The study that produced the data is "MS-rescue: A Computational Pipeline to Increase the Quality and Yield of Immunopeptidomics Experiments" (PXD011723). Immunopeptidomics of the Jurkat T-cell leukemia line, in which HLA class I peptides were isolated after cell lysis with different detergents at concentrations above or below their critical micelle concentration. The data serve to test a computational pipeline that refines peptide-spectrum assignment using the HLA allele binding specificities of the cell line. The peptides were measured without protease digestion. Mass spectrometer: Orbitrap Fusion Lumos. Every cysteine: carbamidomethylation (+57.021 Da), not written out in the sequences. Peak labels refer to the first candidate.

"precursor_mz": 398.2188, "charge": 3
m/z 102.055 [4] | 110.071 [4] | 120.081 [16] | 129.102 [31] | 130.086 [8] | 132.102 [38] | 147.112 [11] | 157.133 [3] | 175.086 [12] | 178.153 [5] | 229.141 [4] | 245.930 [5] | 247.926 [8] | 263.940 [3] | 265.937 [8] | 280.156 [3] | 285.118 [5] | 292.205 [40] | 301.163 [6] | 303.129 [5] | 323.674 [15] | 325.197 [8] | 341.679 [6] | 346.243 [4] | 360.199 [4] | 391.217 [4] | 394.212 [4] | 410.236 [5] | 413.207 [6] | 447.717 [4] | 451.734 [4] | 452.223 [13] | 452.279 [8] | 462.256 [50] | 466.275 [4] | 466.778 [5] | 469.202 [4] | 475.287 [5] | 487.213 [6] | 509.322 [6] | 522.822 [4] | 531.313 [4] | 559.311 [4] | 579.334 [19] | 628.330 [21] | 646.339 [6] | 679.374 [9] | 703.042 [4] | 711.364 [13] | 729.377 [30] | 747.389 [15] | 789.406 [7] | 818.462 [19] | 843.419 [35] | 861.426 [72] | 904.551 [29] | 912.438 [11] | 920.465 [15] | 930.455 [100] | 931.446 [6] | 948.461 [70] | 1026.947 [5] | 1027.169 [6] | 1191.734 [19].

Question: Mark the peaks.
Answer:
132.10 y1 +L
325.20 b3 +APR
462.26 b4 +H
559.31 b5 +P
280.16 b5²⁺
646.34 b6 +S
323.67 b6²⁺
747.39 b7 +T
861.43 b8 +N
948.46 b9 +S
628.33 b6-H2O
729.38 b7-H2O
843.42 b8-H2O
930.46 b9-H2O
931.45 b9-NH3
531.31 a5
920.47 a9
285.12 internal STN-H2O
303.13 internal STN
391.22 internal PRH
487.21 internal PSTNS
110.07 immonium H

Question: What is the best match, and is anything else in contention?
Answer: {"APRHPSTNSLL": "high, 99%"}